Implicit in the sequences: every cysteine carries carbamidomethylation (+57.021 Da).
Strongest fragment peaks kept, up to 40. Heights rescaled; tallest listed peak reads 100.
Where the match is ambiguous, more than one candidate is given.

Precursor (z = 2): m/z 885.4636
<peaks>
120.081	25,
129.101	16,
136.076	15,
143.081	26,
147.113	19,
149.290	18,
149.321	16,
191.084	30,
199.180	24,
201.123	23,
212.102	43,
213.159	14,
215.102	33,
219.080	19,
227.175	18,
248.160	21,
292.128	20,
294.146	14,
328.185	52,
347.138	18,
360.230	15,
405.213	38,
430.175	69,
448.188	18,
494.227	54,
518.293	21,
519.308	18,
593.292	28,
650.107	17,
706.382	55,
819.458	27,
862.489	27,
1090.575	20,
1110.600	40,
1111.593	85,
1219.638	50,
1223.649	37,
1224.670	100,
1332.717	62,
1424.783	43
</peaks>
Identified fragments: y1 +K (147.113), y2 +T (248.160), y4 +DM (494.227), y5 +V (593.292), y6 +L (706.382), y7 +I (819.458), y9 +YQ (1110.600), b2 +SM (219.080), b3 +Q (347.138), b4 +T (448.188), y1-H2O (129.101), b4-H2O (430.175), a2 (191.084), internal-LVD (328.185), internal-LYQ (405.213), internal-LYQI (518.293), Y immonium (136.076)
Possible peptides:
#1 SMQTVLYQILVDMTK (99%)
Modifications: none | Chemical formula: C78H132N18O24S2 | Error: +1.3 ppm | Neutral mass: 1768.913 Da

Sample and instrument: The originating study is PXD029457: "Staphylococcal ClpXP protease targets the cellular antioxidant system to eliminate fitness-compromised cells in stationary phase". This sample is of Staphylococcus aureus origin. 100 µg protein reduced (DTT), alkylated (iodoacetamide), trypsin digested, C18 cleaned; 500 ng on 50 cm PepMap C18 nanoLC, 155 min gradient; Orbitrap Fusion Lumos DDA, HCD, MS1 120k, MS2 30k. Enzyme: trypsin. The spectra were recorded on Orbitrap Fusion Lumos.